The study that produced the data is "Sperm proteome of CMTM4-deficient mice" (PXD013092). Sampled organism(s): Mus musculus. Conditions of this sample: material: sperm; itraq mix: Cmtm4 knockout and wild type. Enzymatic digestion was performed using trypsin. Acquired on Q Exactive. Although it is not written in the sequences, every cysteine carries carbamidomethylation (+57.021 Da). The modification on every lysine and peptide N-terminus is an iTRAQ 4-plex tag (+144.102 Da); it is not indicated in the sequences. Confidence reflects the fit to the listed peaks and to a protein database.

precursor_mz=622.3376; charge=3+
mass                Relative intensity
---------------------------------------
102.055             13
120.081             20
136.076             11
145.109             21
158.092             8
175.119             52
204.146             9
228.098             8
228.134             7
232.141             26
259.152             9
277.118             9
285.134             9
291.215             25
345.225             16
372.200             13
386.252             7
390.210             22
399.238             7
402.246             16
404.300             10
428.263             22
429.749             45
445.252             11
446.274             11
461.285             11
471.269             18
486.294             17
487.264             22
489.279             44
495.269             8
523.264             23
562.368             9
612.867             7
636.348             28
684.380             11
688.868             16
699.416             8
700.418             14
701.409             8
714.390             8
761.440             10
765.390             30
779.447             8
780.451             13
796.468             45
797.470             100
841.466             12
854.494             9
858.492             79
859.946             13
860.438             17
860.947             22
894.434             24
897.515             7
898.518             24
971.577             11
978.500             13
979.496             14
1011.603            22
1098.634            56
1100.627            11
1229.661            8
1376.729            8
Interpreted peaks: 175.119 [y1 +R]; 761.440 [y5]; 858.492 [y6 +P]; 429.749 [y6++]; 971.577 [y7 +L]; 486.294 [y7++]; 1100.627 [y8 +E]; 1229.661 [y9 +E]; 1376.729 [y10 +F]; 688.868 [y10++]; 390.210 [b3 +GST]; 489.279 [b4 +V]; 636.348 [b5 +F]; 765.390 [b6 +E]; 894.434 [b7 +E]; 158.092 [y1-NH3]; 841.466 [y6-NH3]; 372.200 [b3-H2O]; 471.269 [b4-H2O]; 461.285 [a4]; 684.380 [internal PNKAE]; 102.055 [Imm-E]; 120.081 [Imm-F]; 145.109 [cleaved tag]
Shortlist:
  GSTVFEELPNKAER: confident
Formula: C76[13C]6H133N21[15N]2O26
Monoisotopic mass: 1863.9934 Da
Precursor mass error: -1.3 ppm
Intensity explained: 44%
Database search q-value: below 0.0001
Protein: Lactotransferrin (Ltf, P08071)
Protein positions: 229-242
Organism: Mus musculus
Order not shown by the fragments: G1-T3, N10-E13